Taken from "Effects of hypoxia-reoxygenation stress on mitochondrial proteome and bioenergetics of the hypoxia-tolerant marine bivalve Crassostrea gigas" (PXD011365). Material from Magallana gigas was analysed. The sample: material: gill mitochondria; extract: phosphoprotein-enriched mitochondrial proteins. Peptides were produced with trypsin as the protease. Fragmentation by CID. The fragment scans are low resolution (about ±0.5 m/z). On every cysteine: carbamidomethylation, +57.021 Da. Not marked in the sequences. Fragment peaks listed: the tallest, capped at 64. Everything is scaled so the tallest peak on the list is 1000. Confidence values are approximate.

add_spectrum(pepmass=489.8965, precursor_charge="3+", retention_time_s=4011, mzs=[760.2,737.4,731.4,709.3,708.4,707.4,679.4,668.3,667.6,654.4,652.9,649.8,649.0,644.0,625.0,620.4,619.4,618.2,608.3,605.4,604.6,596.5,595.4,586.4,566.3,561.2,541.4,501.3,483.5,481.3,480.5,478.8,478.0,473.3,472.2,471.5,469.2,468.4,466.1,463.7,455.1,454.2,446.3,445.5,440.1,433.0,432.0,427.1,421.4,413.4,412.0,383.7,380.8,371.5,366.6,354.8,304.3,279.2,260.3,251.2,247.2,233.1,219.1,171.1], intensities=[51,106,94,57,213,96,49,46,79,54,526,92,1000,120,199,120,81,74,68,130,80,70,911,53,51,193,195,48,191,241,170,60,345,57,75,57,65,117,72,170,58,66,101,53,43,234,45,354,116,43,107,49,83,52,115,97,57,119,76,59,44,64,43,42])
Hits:
#1 YDSTHGVFN[Deamidated]GEIK | 0.98
Molecular formula: C65H94N16O23
Calculated mass: 1466.6678 Da
Error: -0.1 ppm
Share of listed intensity explained: 34%
Measured neutral mass: 1466.668 Da
Order not shown by the fragments: S3-T4, G6-V7, G10-E11, I12-K13
Peak assignments:
ion	m/z
a2	251.2
y2	260.3
b2	279.2
y6(2+)	354.8
b7(2+)	380.8
y8(2+)	433.0
y4	446.3
y9(2+)	501.3
y5	561.2
y11(2+)	595.4
y12-H2O(2+)	644.0
y12(2+)	652.9
y6	708.4
y6 13C	709.3
b7	760.2